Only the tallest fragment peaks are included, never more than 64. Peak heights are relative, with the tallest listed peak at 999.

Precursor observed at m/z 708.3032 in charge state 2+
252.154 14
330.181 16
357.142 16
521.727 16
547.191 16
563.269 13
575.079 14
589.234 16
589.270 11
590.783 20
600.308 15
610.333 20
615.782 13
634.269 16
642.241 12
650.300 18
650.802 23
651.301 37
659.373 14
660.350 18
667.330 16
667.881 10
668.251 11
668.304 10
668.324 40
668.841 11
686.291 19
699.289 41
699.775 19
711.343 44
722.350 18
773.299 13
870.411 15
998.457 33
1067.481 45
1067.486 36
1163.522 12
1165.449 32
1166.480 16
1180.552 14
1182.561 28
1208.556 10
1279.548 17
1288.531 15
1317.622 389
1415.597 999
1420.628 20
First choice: HLS(+79.97)EGTNSYATR
Reliability: 0.90
Monoisotopic mass: 1414.5878 Da | Precursor mass error: +2.8 ppm | Bonds covered: 4 of 11 | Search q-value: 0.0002 | Measured neutral mass: 1414.592 Da | Order taken from the database: H1-L2, G5-T6, N7-R12
Fragment assignments: 711.34 [y6]; 998.46 [y9]; 1165.45 [y10]; 547.19 [b4]; 330.18 [y3-NH3]; 1067.48 [y10-H3PO4]; 1180.55 [y11-H3PO4]; 590.78 [y11-H3PO4++]; 521.73 [b10-H3PO4++]; 699.29 [precursor-H2O++]; 699.78 [precursor-NH3++]; 1415.60 [precursor]

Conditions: Organism of origin: Homo sapiens. Sample conditions: strain: HEK293T; material: cell lysate; extract: TiO2 phosphopeptide enrichment. Digest: trypsin.